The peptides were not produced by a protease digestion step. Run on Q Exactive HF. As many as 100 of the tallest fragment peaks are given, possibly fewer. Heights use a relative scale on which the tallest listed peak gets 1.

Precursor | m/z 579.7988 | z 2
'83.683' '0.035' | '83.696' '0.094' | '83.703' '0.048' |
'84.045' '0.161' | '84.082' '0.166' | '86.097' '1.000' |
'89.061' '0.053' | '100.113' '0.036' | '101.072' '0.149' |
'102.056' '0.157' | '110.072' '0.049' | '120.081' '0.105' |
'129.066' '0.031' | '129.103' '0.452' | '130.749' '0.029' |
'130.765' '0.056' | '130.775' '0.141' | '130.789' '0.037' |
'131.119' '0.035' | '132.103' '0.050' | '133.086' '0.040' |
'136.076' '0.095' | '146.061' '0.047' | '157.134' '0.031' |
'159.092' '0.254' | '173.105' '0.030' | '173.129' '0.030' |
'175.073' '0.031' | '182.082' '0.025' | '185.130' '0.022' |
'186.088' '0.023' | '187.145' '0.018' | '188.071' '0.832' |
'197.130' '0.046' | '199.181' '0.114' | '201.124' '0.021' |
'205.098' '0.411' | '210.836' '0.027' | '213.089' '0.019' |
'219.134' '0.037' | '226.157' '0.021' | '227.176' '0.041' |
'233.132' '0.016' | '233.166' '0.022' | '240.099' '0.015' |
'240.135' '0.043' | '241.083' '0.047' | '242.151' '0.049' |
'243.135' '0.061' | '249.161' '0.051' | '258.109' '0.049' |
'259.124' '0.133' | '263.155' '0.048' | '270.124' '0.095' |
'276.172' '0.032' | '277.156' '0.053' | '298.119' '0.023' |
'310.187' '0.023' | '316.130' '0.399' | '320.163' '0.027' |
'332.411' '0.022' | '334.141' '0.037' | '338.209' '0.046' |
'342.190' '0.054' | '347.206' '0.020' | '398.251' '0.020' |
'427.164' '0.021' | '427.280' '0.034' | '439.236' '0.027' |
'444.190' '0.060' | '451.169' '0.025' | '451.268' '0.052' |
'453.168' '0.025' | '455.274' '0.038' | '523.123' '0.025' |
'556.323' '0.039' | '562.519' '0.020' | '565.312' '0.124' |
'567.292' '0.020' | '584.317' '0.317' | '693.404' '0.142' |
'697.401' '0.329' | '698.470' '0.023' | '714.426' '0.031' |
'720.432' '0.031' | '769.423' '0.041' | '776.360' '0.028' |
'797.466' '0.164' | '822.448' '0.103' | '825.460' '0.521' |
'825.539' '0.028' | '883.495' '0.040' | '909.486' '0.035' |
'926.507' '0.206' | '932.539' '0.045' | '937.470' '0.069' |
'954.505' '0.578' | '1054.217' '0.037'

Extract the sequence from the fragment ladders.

Precursor record: m/z 579.7988 | charge 2+ | neutral mass 1157.583 Da.

Reading from the N-terminal end, the b series starts at a proton (1.007):
b2 186.088: +185.081 = maybe A + N, or G + Q; order not shown
b3 342.190: +156.102 = R
b4 455.274: +113.084 = L/I
b5 584.317: +129.043 = E
b6 697.401: +113.084 = L/I
b7 825.460: +128.059 = Q
b8 954.505: +129.045 = E
How far from the last b ion to MH+ minus water? 186.07 = W

These steps get as far as [gap 185.081]RLELQEW, leaving the gaps open. I and L are not distinguished.

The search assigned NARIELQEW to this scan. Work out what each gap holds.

185.081: NA, 185.080 by calculation
Whole peptide: calculated 1157.583 Da, measured 1157.583.

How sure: high
Peak identities: 84.045 (imm E-H2O), 86.097 (imm L/I), 101.072 (imm Q), 102.056 (imm E), 159.092 (imm W), 186.088 (b2), 205.098 (y1), 219.134 (b4-H2O²⁺), 240.099 (int QE-H2O), 242.151 (int LQ), 243.135 (int IE), 258.109 (int QE), 316.130 (y2-H2O), 334.141 (y2), 342.190 (b3), 427.280 (a4), 444.190 (y3-H2O), 455.274 (b4), 556.323 (a5), 567.292 (b5-NH3), 584.317 (b5), 697.401 (b6), 797.466 (a7), 825.460 (b7), 926.507 (a8), 937.470 (b8-NH3), 954.505 (b8)